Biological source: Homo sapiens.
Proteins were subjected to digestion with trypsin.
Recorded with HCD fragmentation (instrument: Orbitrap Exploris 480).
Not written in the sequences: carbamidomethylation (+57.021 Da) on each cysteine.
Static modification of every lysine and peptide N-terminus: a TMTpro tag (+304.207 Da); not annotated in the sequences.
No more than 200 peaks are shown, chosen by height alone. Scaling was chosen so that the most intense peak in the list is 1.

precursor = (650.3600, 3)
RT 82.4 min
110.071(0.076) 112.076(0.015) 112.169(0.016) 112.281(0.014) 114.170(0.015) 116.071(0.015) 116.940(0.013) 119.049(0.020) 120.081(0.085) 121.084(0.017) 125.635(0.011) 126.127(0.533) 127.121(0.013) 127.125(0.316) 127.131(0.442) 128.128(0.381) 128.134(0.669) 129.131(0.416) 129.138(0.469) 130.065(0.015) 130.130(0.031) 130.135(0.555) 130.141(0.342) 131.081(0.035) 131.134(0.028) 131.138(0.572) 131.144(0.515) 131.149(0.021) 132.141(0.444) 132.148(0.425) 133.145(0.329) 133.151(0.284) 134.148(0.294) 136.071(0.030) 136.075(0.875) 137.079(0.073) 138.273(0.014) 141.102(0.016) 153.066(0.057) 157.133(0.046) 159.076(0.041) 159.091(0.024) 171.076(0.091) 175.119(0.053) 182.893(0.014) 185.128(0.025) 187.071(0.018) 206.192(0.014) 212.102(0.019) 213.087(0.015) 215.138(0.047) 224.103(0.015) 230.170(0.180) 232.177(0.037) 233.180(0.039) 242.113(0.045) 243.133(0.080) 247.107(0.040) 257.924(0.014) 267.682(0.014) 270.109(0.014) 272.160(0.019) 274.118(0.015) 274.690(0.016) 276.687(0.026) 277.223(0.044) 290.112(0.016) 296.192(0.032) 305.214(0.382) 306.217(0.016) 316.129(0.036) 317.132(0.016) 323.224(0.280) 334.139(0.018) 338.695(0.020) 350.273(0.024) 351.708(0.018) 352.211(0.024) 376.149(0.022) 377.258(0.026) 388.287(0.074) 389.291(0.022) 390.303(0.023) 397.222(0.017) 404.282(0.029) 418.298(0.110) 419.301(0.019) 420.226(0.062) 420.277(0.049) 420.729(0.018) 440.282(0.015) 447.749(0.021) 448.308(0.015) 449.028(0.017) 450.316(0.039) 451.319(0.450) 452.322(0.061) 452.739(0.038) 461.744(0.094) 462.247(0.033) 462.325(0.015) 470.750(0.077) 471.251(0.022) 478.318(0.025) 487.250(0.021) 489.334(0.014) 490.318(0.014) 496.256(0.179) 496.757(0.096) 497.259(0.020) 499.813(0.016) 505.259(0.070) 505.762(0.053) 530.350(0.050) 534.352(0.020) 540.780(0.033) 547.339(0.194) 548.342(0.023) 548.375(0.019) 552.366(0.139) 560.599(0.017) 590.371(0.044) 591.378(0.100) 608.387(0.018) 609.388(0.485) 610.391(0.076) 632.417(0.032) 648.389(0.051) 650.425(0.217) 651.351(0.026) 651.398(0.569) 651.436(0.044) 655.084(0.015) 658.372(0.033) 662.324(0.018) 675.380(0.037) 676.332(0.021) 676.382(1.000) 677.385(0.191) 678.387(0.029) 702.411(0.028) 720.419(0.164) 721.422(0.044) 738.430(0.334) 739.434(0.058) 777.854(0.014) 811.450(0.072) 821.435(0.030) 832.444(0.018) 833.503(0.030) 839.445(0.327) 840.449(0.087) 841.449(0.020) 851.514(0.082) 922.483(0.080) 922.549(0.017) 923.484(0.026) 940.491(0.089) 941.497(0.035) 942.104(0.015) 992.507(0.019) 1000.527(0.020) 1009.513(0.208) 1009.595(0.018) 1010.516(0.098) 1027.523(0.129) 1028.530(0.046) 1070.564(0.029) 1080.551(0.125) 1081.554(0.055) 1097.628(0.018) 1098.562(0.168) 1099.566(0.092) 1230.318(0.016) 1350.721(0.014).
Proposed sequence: LEQ(deam)YTSAIEGTK [firm, 99%]
Modifications: deamidation on Q3 | Elemental formula: C74[13C]14H143N15[15N]4O29 | Theoretical neutral mass: 1948.0650 Da | Cleavages seen: 11 of 11 | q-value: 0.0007 | Source protein: Caldesmon (CALD1, Q05682) | Location: 679-690 | Protein's organism: Homo sapiens | Neutral mass: 1948.058 Da
Ions assigned: 126.127 reporter ion | 127.121 reporter ion | 127.125 reporter ion | 127.131 reporter ion | 128.128 reporter ion | 128.134 reporter ion | 129.131 reporter ion | 129.138 reporter ion | 130.130 reporter ion | 130.135 reporter ion | 130.141 reporter ion | 131.081 internal-SA-CO | 131.134 reporter ion | 131.138 reporter ion | 131.144 reporter ion | 131.149 reporter ion | 132.141 reporter ion | 132.148 reporter ion | 133.145 reporter ion | 133.151 reporter ion | 134.148 reporter ion | 136.075 immonium Y | 137.079 immonium Y iso1 | 157.133 internal-AI-CO | 159.076 internal-SA | 185.128 internal-AI | 187.071 internal-EG | 215.138 internal-IE-CO | 243.133 internal-IE | 267.682 y2-H2O++ | 272.160 internal-SAI | 276.687 y2++ | 296.192 y3-H2O++ | 305.214 whole tag | 306.217 whole tag iso1 | 390.303 a1 | 418.298 b1 | 419.301 b1 iso1 | 451.319 y1 | 452.322 y1 iso1 | 534.352 y2-H2O | 547.339 b2 | 548.342 b2 iso1 | 552.366 y2 | 591.378 y3-H2O | 609.388 y3 | 610.391 y3 iso1 | 648.389 a3 | 658.372 b3-H2O | 676.382 b3 | 677.385 b3 iso1 | 678.387 b3 iso2 | 720.419 y4-H2O | 721.422 y4-H2O iso1 | 738.430 y4 | 739.434 y4 iso1 | 811.450 a4 | 821.435 b4-H2O | 833.503 y5-H2O | 839.445 b4 | 840.449 b4 iso1 | 841.449 b4 iso2 | 851.514 y5 | 922.483 b5-H2O | 922.549 y6 | 923.484 b5-H2O iso1 | 940.491 b5 | 941.497 b5 iso1 | 1009.513 b6-H2O | 1010.516 b6-H2O iso1 | 1027.523 b6 | 1028.530 b6 iso1 | 1070.564 a7 | 1080.551 b7-H2O | 1081.554 b7-H2O iso1 | 1098.562 b7 | 1099.566 b7 iso1